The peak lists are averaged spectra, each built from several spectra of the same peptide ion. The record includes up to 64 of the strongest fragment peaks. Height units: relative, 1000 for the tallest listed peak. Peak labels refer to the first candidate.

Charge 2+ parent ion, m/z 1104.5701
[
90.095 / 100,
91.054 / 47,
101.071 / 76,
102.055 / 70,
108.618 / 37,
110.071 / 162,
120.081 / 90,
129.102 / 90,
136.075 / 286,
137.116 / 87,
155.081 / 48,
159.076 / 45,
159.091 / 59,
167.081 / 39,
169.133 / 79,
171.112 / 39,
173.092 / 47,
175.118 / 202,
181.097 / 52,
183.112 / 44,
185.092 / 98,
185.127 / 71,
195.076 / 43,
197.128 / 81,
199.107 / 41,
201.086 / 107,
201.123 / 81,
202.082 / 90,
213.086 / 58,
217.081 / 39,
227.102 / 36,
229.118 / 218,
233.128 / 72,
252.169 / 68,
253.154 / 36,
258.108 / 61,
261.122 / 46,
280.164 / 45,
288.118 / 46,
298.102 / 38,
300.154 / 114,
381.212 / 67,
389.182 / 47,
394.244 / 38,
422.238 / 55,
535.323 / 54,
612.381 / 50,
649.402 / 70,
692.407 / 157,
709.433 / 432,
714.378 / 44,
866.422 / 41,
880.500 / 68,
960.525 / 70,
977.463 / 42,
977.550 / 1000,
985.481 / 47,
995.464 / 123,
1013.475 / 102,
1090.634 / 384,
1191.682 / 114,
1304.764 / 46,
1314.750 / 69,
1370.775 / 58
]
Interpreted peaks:
mz,ion
175.118,y1 +R
612.381,y5
709.433,y6 +P
880.500,y8 +GN
977.550,y9 +P
1090.634,y10 +I
1191.682,y11 +T
1304.764,y12 +L
229.118,b2 +LD
300.154,b3 +A
692.407,y6-NH3
960.525,y9-NH3
201.123,a2
155.081,int(PG)
173.092,int(AE-CO)
201.086,int(AE)
258.108,int(AEG)
288.118,int(GET)
422.238,int(PPNL)
535.323,int(PPNLL)
102.055,imm(E)
Proposed sequence: LDAEGETM[+57.0215]LTIPGNPPNLLR
Estimated confidence: fairly high, 95%
Modifications: carbamidomethylation on M8
Chemical formula: C95H158N26O32S
Calculated mass: 2207.1256 Da
Intensity explained: 54%
Bonds covered: 10 of 19
Protein match: Oligopeptide transport ATP-binding protein OppD (oppD, P76027)

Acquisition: Derived from Escherichia coli. Fragmentation by HCD.